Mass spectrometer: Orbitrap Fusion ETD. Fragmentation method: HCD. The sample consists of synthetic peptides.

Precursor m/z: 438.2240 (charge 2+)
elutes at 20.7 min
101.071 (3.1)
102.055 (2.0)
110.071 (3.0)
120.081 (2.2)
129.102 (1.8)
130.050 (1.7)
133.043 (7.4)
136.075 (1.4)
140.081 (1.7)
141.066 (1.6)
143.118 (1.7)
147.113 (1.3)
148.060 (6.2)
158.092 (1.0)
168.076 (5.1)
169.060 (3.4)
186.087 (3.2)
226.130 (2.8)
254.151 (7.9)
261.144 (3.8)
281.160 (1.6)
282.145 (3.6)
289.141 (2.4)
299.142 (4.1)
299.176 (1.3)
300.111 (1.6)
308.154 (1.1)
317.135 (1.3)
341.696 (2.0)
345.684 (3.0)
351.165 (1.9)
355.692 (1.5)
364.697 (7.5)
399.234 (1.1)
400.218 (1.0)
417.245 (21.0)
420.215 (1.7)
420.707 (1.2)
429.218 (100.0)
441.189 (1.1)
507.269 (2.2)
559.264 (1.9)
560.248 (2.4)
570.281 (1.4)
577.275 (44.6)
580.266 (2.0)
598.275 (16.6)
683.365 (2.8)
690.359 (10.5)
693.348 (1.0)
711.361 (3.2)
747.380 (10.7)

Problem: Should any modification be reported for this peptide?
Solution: Yes. Modification(s): carbamidomethylation on C4.

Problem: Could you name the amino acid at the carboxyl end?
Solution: Glutamate (E)

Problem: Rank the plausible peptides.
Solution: QGIC[+57.0215]RLE (99%)

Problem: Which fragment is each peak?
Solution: 101.071 (a1), 102.055 (imm E), 130.050 (y1-H2O), 133.043 (imm C(cam)), 148.060 (y1), 158.092 (a2), 168.076 (b2-H2O), 169.060 (b2-NH3), 186.087 (b2), 261.144 (y2), 281.160 (b3-H2O), 282.145 (b3-NH3), 289.141 (y4^2+), 308.154 (b5^2+), 317.135 (internal-C[+57.0215]R), 345.684 (y5^2+), 355.692 (b6-H2O^2+), 364.697 (b6^2+), 399.234 (y3-H2O), 400.218 (y3-NH3), 417.245 (y3), 429.218 (p-H2O^2+), 441.189 (b4-H2O), 559.264 (y4-H2O), 560.248 (y4-NH3), 577.275 (y4), 598.275 (b5-NH3), 690.359 (y5), 711.361 (b6-NH3), 747.380 (y6)

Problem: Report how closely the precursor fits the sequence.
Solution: +0.4 ppm, based on a calculated m/z of 438.2238.

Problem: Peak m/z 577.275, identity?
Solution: That's y4 at m/z 577.275, in other words the last 4 residues (CRLE), charge 1+.